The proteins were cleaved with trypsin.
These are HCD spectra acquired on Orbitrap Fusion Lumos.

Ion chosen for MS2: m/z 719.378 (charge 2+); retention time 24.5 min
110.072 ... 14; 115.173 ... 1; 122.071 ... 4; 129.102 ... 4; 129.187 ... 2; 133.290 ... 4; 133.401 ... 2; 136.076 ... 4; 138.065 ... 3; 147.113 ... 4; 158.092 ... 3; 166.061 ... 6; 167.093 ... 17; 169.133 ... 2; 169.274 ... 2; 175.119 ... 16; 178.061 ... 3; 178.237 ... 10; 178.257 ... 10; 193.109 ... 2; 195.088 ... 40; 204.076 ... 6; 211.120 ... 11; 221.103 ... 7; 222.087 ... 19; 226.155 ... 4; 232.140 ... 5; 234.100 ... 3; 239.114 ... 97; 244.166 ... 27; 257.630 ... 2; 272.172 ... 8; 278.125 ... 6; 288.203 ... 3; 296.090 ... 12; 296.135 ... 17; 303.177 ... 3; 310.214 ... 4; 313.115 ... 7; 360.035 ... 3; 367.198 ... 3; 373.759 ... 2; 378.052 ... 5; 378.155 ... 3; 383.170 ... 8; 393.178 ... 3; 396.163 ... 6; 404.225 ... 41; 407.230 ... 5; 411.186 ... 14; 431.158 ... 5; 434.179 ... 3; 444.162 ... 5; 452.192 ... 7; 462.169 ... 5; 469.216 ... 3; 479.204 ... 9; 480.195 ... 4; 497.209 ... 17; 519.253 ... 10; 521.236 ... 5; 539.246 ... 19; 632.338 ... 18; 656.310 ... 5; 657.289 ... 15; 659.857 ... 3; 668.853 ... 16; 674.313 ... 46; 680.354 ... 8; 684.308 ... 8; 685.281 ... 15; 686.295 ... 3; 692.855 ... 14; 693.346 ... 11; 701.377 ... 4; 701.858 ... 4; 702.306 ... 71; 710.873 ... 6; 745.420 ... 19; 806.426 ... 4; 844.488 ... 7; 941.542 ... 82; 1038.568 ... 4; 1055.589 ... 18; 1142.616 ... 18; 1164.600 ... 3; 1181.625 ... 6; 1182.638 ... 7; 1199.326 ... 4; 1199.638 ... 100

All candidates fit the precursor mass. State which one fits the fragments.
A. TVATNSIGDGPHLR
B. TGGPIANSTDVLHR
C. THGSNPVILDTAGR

Answer C: THGSNPVILDTAGR.

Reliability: 99%
Assignments: 110.072 Imm-H | 158.092 y1-17 | 167.093 internal-HG-28 | 175.119 y1 | 195.088 internal-HG | 211.120 a2 | 221.103 b2-18 | 232.140 y2 | 239.114 b2 | 278.125 b3-18 | 296.135 b3 | 303.177 y3 | 310.214 internal-PVI | 383.170 b4 | 396.163 internal-HGSN | 404.225 y4 | 469.216 a5 | 479.204 b5-18 | 497.209 b5 | 519.253 y5 | 632.338 y6 | 668.853 y13^2+ | 745.420 y7 | 844.488 y8 | 941.542 y9 | 1055.589 y10 | 1142.616 y11 | 1181.625 y12-18 | 1182.638 y12-18 isotope | 1199.638 y12